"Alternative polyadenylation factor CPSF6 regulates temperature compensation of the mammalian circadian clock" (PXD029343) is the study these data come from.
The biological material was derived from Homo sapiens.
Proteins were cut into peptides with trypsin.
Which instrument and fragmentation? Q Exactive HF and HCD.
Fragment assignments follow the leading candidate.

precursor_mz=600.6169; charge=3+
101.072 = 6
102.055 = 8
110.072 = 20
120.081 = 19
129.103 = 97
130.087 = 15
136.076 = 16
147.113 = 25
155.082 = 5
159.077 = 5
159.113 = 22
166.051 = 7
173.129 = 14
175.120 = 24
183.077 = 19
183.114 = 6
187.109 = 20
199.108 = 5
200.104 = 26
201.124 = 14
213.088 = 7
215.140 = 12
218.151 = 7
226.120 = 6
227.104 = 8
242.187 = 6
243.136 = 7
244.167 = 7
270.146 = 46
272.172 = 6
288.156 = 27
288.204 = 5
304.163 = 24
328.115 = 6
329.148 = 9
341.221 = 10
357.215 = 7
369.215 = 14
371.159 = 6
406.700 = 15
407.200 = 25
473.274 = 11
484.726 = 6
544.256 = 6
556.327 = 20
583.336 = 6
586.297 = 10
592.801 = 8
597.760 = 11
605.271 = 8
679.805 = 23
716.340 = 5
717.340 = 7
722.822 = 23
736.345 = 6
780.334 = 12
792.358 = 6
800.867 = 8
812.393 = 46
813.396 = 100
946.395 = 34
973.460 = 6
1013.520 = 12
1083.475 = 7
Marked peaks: [(147.11, "y1"), (218.15, "y2"), (473.27, "y5"), (717.34, "y7"), (484.73, "y9^2+"), (679.81, "y12^2+"), (736.35, "y13^2+"), (800.87, "y14^2+"), (200.10, "b2"), (329.15, "b3"), (129.10, "y1-H2O"), (130.09, "y1-NH3"), (201.12, "y2-NH3"), (792.36, "y14-NH3^2+"), (183.08, "b2-NH3"), (597.76, "b10-H2O^2+"), (270.15, "PTA internal"), (371.16, "DGPT internal"), (101.07, "imm(Q)"), (102.06, "imm(E)"), (110.07, "imm(H)"), (120.08, "imm(F)")]
Peptide matches:
* AQEIFQDNHEDGPTAK, probability 0.99
Formula: C76H114N22O29
Calculated monoisotopic mass: 1798.8122 Da
Bond coverage: 8 of 15
Protein: X-ray repair cross-complementing protein 5 (XRCC5, P13010)
Protein positions: 550-565
Species: Homo sapiens
Observed mass: 1798.829 Da
Peptide ends: one end was not made by the enzyme